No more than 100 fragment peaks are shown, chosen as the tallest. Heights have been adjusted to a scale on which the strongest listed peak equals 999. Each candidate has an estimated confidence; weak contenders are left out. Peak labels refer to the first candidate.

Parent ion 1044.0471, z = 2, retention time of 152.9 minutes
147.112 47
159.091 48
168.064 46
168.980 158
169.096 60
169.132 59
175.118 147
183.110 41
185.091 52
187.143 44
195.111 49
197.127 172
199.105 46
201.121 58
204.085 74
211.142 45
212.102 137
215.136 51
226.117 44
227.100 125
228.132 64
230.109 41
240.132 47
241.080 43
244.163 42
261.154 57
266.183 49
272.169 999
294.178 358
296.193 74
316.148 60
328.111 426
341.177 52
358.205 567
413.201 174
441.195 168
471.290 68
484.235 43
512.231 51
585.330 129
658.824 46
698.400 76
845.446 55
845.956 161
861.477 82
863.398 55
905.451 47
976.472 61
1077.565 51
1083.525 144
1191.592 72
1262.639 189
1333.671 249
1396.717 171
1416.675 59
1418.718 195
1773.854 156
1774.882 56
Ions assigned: y1 +K 147.112, y2 +N 261.154, y3 +P 358.205, y4 +I 471.290, y5 +N 585.330, y6 +L 698.400, y7 +Y 861.477, y9 +CI 1077.565, y10 +N 1191.592, y11 +A 1262.639, y12 +A 1333.671, y16 1773.854, b2 +LT 215.136, y3-17 341.177, y12-17(2+) 658.824, b2-18 197.127, b3-18 296.193, a2 187.143, internal PDD 328.111, internal TVPD 413.201, internal PDDI 441.195, internal PDDIA 512.231
Proposed peptides:
1) LTVPDDIAANCIYLNIPNK - 99%
Modifications: none; Chemical formula: C93H151N23O29S; Precursor error: +1.3 ppm; Matched intensity: 43%; Bonds covered: 13 of 18; Residues the ladder does not order: L1-T2, P4-I7, C11-I12

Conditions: The study covers Macaca mulatta and Rattus norvegicus. The sample: material: dorsolateral prefrontal cortex; time: 15.5 years of age; age group: young; extract: heat-stable fraction, total lysate (unenriched). For digestion, trypsin was used. Data were collected on Q Exactive.